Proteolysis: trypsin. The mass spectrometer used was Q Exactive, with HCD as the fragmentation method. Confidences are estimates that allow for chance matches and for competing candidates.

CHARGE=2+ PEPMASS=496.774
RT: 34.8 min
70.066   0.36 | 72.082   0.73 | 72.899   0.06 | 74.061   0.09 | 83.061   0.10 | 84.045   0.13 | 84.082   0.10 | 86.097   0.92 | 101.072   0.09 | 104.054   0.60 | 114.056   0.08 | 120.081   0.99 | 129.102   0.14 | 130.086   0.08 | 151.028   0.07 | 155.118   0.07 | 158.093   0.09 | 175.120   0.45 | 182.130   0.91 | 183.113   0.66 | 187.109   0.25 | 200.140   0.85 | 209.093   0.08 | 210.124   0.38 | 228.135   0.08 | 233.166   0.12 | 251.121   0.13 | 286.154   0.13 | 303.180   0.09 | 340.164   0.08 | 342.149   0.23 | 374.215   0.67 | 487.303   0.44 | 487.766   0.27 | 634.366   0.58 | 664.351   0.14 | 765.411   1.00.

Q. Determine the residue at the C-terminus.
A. Arginine [R].

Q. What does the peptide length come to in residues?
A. A total of 8 residues.

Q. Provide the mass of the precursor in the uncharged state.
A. First m/z − 1.00728, then × 2: 991.533 Da.

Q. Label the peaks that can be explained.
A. {"y1": 175.12, "y2": 303.18, "y3": 374.22, "y4": 487.30, "y5": 634.37, "y6": 765.41, "b2": 228.14, "y1-NH3": 158.09, "y2-NH3": 286.15, "b2-H2O": 210.12, "b3-NH3": 342.15, "a1": 101.07, "a2": 200.14, "p-H2O(2+)": 487.77, "immonium V": 72.08, "immonium Q-NH3": 84.05, "immonium L/I": 86.10, "immonium M": 104.05, "immonium F": 120.08}

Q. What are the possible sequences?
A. QVMFIAQR - 0.99